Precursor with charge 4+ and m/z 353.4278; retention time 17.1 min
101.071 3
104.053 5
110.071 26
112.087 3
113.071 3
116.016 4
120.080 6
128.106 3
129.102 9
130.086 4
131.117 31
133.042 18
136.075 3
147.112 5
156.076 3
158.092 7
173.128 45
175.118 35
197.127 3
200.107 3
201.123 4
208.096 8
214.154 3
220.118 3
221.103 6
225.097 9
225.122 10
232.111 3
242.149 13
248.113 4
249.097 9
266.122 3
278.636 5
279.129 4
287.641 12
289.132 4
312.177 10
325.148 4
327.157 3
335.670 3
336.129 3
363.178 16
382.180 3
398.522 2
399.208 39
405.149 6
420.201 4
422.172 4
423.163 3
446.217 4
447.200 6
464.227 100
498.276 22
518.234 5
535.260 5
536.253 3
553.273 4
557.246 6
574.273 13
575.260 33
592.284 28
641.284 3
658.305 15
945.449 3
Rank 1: SLQHSSLC[Carbamidomethyl]VSHR, 0.99
Modifications: carbamidomethylation on C8
Calculated mass: 1409.6834 Da
Mass error: -0.9 ppm
Precursor neutral mass: 1409.682 Da
Assignments:
mz,ion
464.23,y_8-H2O(2+)
173.13,a_2
399.21,y_3
175.12,y_1
110.07,immonium H
498.28,y_4
133.04,immonium C(cam)
658.31,y_5
242.15,internal LQ
312.18,y_2
225.10,internal HS
158.09,y_1-NH3
535.26,b_5-H2O
201.12,b_2
553.27,b_5
382.18,y_3-NH3
641.28,y_5-NH3
266.12,internal QH
200.11,y_3(2+)
101.07,immonium Q
214.15,internal LQ-CO
945.45,y_8
112.09,immonium R-NH3

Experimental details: The sample under study is from Mytilus edulis. Experimental condition: material: digestive gland mitochondria; extract: phosphoprotein enrichment; treatment: normoxic control. Proteins were subjected to digestion with trypsin. Tandem mass spectra were obtained on Q Exactive.